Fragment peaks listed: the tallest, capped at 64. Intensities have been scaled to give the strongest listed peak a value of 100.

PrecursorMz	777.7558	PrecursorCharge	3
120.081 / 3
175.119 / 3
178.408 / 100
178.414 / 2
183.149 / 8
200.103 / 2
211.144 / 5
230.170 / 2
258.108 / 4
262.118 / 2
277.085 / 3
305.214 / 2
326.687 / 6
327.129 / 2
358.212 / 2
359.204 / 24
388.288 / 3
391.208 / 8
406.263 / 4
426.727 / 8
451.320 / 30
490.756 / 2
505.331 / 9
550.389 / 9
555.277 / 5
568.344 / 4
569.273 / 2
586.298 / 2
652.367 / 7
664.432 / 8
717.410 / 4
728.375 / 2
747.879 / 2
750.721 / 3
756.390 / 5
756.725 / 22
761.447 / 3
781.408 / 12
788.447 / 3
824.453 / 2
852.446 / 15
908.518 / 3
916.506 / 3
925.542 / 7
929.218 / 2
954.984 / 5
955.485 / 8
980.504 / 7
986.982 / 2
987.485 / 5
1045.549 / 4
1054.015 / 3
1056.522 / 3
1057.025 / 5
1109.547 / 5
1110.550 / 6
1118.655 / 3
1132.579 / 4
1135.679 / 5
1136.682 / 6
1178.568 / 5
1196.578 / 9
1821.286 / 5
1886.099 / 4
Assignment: [TMTpro]-TVM[Oxidation]EAQESPLFNNVK[TMTpro]
Confidence: almost certain, 99%
Modifications: a TMTpro tag on the N-terminus, oxidation on M3 and a TMTpro tag on K15 | Formula: C90[13C]14H169N21[15N]4O32S | Theoretical neutral mass: 2330.2437 Da | Matched intensity: 44% | Cleavages seen: 12 of 14 | Protein: Vacuolar protein-sorting-associated protein 25 (VPS25, Q9BRG1) | Position in protein: 50-64 | Species: Homo sapiens | Residues whose order the peaks leave open: P9-L10, F11-N12
Fragment ions: 120.081 [immonium F] | 305.214 [cleaved tag] | 358.212 [internal PLF] | 406.263 [b(1)] | 451.320 [y(1)] | 505.331 [b(2)] | 550.389 [y(2)] | 568.344 [y(7)^2] | 586.298 [internal PLFNN] | 652.367 [b(3)] | 664.432 [y(3)] | 717.410 [b(4)-CH4SO] | 761.447 [y(4)-NH3] | 781.408 [b(4)] | 788.447 [b(5)-CH4SO] | 824.453 [a(5)] | 852.446 [b(5)] | 908.518 [y(5)-NH3] | 916.506 [b(6)-CH4SO] | 925.542 [y(5)] | 954.984 [y(14)-NH3^2] | 955.485 [y(14)-NH3^2 iso1] | 980.504 [b(6)] | 1045.549 [b(7)-CH4SO] | 1109.547 [b(7)] | 1110.550 [b(7) iso1] | 1118.655 [y(7)-NH3] | 1132.579 [b(8)-CH4SO] | 1135.679 [y(7)] | 1136.682 [y(7) iso1] | 1178.568 [b(8)-H2O] | 1196.578 [b(8)]

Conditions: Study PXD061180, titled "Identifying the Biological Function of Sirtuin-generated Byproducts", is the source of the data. Organism(s): Homo sapiens. Conditions of this sample: strain: HCT116; material: cell lysate; extract: soluble fraction after 48-58 °C heat gradient; multiplexed treatments: water control, O-acetyl-ADP-ribose, ADP-ribose, nicotinamide, NAD, AMP (1 mM each). Proteolysis: trypsin. Acquired on Orbitrap Fusion Lumos with HCD.